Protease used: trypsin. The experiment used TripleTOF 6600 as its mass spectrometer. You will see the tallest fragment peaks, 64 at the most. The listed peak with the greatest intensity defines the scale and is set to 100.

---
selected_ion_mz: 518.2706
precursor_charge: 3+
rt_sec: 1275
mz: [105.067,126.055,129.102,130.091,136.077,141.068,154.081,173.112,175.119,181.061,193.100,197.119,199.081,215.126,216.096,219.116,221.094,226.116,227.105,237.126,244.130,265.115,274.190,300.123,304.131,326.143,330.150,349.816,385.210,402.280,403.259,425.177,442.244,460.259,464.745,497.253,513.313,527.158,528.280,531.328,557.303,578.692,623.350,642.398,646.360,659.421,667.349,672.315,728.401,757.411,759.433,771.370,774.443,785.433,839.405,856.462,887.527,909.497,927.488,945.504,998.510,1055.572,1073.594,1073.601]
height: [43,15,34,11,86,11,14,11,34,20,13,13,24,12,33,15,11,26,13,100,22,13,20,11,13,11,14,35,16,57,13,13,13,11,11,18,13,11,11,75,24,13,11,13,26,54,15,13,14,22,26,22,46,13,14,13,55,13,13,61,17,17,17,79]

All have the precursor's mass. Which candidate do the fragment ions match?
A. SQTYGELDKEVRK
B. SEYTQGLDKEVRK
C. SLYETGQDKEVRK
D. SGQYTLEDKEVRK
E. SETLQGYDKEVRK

Candidate A. Matches (b and y ions) = 7 for A, 5 for B, 4 for C, 4 for D and 4 for E.

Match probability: 0.99
Identified fragments: y1-H2O = 129.10, immonium Y = 136.08, b2 = 216.10, b3-NH3 = 300.12, y3 = 402.28, y4-H2O = 513.31, y4 = 531.33, y5-NH3 = 642.40, y5 = 659.42, y6-NH3 = 757.41, y6 = 774.44, y7 = 887.53, y9-H2O = 1055.57, y9 = 1073.59